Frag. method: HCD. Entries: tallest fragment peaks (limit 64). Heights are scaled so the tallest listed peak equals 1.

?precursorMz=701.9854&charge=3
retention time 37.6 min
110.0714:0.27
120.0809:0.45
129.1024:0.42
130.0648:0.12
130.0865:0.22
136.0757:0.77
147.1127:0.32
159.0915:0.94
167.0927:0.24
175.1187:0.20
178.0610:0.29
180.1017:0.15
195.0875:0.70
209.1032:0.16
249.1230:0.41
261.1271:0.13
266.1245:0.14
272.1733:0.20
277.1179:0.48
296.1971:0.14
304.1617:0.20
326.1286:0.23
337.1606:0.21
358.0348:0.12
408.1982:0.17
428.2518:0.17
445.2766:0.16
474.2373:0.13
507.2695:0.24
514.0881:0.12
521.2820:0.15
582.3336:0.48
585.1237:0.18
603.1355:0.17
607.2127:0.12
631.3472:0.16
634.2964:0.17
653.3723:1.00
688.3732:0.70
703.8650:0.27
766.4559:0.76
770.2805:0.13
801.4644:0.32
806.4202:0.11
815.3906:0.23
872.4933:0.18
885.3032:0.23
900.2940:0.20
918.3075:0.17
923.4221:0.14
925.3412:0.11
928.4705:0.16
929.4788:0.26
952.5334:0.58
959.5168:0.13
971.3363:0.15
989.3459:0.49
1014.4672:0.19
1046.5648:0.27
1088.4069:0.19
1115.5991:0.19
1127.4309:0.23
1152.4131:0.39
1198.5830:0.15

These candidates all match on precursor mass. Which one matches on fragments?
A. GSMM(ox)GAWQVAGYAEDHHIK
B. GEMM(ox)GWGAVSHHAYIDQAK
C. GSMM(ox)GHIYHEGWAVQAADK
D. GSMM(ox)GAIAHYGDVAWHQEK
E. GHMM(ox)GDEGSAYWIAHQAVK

The answer is GHMM(ox)GDEGSAYWIAHQAVK, option E. Totals of matched b and y ions: 1 for A, 1 for B, 3 for C, 1 for D and 12 for E.

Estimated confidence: strong
Explained peaks: 147.1127 y1 | 445.2766 y4 | 582.3336 y5 | 653.3723 y6 | 766.4559 y7 | 952.5334 y8 | 1115.5991 y9 | 195.0875 b2 | 326.1286 b3 | 918.3075 b9 | 989.3459 b10 | 1152.4131 b11 | 129.1024 y1-H2O | 130.0865 y1-NH3 | 428.2518 y4-NH3 | 900.2940 b9-H2O | 925.3412 b10-CH4SO | 971.3363 b10-H2O | 1088.4069 b11-CH4SO | 167.0927 a2 | 209.1032 internal AH | 266.1245 internal HQ | 337.1606 internal AHQ | 408.1982 internal AHQA | 110.0714 Imm-H | 136.0757 Imm-Y | 159.0915 Imm-W